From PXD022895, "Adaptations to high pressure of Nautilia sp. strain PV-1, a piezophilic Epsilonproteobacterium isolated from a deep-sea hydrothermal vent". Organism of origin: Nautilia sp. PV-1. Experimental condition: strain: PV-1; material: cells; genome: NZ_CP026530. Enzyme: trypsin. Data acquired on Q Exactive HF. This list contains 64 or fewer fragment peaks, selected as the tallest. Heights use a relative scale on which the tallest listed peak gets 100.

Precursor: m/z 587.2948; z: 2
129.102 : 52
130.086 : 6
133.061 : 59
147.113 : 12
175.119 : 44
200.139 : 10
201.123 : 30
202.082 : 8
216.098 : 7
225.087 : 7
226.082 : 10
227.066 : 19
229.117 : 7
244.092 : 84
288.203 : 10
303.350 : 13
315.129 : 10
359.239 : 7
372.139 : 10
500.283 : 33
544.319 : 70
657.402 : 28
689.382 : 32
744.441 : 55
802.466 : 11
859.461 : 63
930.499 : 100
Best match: DQADSLGQAIR
ID confidence: 99%
Mass error: -3.0 ppm
Cleavages seen: 8 of 10
Precursor neutral mass: 1172.575 Da
Residues the ladder does not order: D1-Q2, G7-Q8
Annotation: y1 175.119; y2 288.203; y3 359.239; y5 544.319; y6 657.402; y7 744.441; y8 859.461; y9 930.499; b2 244.092; b3 315.129; b2-H2O 226.082; b2-NH3 227.066; a2 216.098; internal SL 201.123